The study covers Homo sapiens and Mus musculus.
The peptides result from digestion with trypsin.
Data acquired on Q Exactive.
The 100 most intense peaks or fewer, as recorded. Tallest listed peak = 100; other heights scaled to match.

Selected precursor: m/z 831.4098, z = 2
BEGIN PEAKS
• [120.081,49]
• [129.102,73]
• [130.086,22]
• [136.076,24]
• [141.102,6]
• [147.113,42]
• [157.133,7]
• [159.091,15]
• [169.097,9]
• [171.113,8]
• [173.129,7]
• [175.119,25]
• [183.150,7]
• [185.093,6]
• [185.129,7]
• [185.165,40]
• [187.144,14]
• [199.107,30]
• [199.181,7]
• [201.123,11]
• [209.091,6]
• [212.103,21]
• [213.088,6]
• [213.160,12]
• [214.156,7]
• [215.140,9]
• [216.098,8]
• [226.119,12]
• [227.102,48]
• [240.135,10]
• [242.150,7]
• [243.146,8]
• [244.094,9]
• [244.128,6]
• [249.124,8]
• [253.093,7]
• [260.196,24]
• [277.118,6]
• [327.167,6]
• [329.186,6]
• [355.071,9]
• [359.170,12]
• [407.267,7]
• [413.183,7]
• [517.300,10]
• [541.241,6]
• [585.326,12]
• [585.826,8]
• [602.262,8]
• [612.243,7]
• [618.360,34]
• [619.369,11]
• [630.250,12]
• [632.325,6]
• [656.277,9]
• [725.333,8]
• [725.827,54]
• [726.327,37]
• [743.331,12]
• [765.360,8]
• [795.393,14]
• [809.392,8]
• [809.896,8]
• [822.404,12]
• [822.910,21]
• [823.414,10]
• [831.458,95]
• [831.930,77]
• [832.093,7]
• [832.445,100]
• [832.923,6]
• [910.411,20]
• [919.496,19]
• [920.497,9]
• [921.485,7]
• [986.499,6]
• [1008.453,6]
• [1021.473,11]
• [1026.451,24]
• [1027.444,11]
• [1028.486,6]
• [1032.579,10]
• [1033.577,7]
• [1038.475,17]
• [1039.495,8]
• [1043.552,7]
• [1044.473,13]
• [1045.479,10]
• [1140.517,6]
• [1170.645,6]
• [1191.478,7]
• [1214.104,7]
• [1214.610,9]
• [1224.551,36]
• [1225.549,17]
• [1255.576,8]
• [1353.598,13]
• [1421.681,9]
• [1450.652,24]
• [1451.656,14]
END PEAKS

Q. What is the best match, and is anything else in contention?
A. EFSEHIDSVPNFLK
Confidence in the match: firm, 99%
Alternative assignments: none close

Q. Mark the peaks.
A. 147.113 y1, 260.196 y2, 407.267 y3, 618.360 y5, 919.496 y8, 1032.579 y9, 585.326 y10++, 277.118 b2, 630.250 b5, 743.331 b6, 1044.473 b9, 1255.576 b11, 129.102 y1-H2O, 130.086 y1-NH3, 612.243 b5-H2O, 725.333 b6-H2O, 1026.451 b9-H2O, 249.124 a2, 602.262 a5, 822.404 prec-H2O++, 822.910 prec-NH3++, 359.170 int. PNF, 120.081 immonium F, 585.826 y10++ iso1, 619.369 y5 iso1, 823.414 prec-NH3++ iso1, 920.497 y8 iso1, 1033.577 y9 iso1, 1045.479 b9 iso1

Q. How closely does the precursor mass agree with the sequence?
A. The mass error is -2.8 ppm, as the calculated m/z is 831.4121.

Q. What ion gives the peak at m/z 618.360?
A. The annotation at m/z 618.360 is y5, which stands for the last 5 residues (PNFLK), charge 1+.